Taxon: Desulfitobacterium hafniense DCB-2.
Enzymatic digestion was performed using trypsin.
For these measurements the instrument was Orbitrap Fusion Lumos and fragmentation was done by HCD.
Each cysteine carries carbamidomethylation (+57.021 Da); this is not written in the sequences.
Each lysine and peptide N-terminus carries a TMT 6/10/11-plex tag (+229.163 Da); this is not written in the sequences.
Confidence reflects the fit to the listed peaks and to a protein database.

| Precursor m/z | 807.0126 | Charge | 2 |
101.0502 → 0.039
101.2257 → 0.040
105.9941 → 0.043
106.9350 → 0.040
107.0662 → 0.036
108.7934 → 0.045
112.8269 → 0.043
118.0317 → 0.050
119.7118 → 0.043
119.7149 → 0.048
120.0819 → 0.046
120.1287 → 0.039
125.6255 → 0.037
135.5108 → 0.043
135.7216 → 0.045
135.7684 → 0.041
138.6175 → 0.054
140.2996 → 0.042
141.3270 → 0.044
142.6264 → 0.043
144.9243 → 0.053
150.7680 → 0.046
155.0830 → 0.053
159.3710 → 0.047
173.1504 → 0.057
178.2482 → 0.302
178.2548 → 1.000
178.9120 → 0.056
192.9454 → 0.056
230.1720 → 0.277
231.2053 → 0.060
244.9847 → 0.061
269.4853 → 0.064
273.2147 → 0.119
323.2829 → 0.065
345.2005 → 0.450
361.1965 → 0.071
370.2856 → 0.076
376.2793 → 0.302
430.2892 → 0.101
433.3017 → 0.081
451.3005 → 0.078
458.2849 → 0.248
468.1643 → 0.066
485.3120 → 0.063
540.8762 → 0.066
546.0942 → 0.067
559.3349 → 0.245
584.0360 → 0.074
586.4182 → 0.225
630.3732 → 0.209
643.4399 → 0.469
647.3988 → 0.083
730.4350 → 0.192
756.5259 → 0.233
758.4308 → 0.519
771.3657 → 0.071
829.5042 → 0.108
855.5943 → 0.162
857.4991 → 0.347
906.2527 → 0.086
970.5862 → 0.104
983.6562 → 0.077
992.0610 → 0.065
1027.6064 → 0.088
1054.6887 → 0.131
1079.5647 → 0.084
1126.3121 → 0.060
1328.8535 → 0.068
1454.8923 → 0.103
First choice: DITAQVIGPLK
Certainty: 0.99
Mods: only the fixed ones; Molecular formula: C68[13C]8H131N15[15N]2O20; Precursor error: +8.7 ppm; Intensity explained: 53%; Bond coverage: 9 of 10; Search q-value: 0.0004; Precursor neutral mass: 1612.011 Da
What each peak is:
* 155.0830 = int. GP
* 230.1720 = intact tag
* 345.2005 = b1
* 376.2793 = y1
* 430.2892 = a2
* 458.2849 = b2
* 559.3349 = b3
* 586.4182 = y3
* 630.3732 = b4
* 643.4399 = y4
* 730.4350 = a5
* 756.5259 = y5
* 758.4308 = b5
* 829.5042 = a6
* 855.5943 = y6
* 857.4991 = b6
* 970.5862 = b7
* 983.6562 = y7
* 1027.6064 = b8
* 1054.6887 = y8